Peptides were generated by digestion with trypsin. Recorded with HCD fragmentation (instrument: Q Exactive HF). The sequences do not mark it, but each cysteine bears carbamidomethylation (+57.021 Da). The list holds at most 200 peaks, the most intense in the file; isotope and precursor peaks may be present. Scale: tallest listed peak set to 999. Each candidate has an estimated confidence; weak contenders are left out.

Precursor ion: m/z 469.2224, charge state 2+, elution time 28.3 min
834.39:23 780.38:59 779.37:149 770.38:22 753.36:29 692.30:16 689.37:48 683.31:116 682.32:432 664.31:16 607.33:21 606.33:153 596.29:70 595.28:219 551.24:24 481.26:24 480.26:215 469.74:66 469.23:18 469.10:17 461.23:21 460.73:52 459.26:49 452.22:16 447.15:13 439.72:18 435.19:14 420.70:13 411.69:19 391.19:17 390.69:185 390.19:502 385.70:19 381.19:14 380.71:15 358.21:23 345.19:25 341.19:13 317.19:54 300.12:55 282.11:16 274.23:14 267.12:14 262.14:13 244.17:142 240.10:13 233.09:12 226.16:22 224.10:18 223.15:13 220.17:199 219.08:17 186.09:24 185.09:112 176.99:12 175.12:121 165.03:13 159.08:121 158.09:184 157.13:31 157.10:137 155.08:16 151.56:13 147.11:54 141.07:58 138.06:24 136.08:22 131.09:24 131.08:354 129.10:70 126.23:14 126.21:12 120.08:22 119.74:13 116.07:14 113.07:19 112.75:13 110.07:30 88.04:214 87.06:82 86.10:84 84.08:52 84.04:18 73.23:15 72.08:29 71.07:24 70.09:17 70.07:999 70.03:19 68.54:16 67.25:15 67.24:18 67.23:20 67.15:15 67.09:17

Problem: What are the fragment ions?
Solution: y1 at 175.12, y3 at 317.19, y4 at 480.26, y5 at 595.28, y6 at 682.32, y7 at 779.37, y7^2+ at 390.19, b2 at 159.08, b7 at 692.30, y1-NH3 at 158.09, y6-H2O at 664.31, y7-H2O^2+ at 381.19, b2-H2O at 141.07, a2 at 131.08, internal-PS-CO at 157.10, internal-PS at 185.09, internal-PSD-H2O at 282.11, internal-PSD at 300.12, imm(P) at 70.07, imm(D) at 88.04, imm(Y) at 136.08, imm(P) isotope at 71.07, y7^2+ isotope at 390.69, y7^2+ 2nd isotope at 391.19, y4 isotope at 481.26, y5 isotope at 596.29, y6 isotope at 683.31, y7 isotope at 780.38

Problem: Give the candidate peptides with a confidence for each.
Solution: SAPSDYAAR
Confidence: 99%
Looks chimeric with: NAM[+15.9949]FTNPK/2 at m/z 469.72, with y1 at 147.11, b2 at 186.09, y2 at 244.17, y3 at 358.21, y4 at 459.26, y5 at 606.33, y6 at 753.36